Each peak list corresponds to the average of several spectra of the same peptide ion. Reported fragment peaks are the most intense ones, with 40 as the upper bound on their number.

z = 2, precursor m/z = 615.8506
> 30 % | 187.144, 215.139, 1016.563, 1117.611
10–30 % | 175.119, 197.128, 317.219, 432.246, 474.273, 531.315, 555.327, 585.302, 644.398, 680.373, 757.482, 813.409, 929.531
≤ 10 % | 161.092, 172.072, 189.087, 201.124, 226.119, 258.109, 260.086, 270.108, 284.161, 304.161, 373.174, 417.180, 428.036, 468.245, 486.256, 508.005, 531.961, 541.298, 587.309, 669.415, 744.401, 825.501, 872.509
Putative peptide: ITSGDLIVDGLK
Chance of being right: 0.99
Mods: none | Calculated mass: 1229.6867 Da | Intensity explained: 69% | Cleavages seen: 9 of 11 | From protein: Glutamine transport ATP-binding protein GlnQ (glnQ, P10346) | Residues: 53-64 | Species: Escherichia coli | Residues whose order the peaks leave open: G10-K12
Fragment ions: 317.219 y3; 432.246 y4; 531.315 y5; 644.398 y6; 757.482 y7; 872.509 y8; 929.531 y9; 1016.563 y10; 1117.611 y11; 215.139 b2; 587.309 b6; 197.128 b2-H2O; 284.161 b3-H2O; 187.144 a2; 161.092 internal TS-CO; 189.087 internal TS; 260.086 internal SGD; 373.174 internal SGDL

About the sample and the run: Sample source (organism): Escherichia coli. Fragmentation | HCD.